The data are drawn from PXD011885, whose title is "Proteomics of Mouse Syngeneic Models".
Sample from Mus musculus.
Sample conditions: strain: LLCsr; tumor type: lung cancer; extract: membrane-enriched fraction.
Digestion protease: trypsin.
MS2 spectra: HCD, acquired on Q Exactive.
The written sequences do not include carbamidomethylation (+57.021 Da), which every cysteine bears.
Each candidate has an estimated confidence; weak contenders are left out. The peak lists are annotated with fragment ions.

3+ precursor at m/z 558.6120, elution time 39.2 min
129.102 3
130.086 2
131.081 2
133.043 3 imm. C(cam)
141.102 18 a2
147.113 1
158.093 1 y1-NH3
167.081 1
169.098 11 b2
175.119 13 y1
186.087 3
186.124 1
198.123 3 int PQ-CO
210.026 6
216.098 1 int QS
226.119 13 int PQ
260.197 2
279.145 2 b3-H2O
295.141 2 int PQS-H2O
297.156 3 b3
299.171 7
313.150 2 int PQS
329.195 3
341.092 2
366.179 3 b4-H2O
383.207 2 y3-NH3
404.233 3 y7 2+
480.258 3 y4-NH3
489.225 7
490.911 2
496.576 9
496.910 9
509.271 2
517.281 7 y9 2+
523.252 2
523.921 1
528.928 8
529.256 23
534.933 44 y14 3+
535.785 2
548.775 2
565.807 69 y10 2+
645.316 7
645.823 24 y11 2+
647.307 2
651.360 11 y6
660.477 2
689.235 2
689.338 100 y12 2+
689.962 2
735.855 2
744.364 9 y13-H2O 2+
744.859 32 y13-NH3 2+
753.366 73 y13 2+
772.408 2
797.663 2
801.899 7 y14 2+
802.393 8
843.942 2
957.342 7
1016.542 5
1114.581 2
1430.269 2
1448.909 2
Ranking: {"APQSCPPERPGPPQR": 0.99}
Mass error: +2.3 ppm
Intensity explained: 75%
Cleavages seen: 9 of 14
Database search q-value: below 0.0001
Species: Mus musculus
Observed mass: 1672.814 Da
Order not shown by the fragments: P7-E8, P10-Q14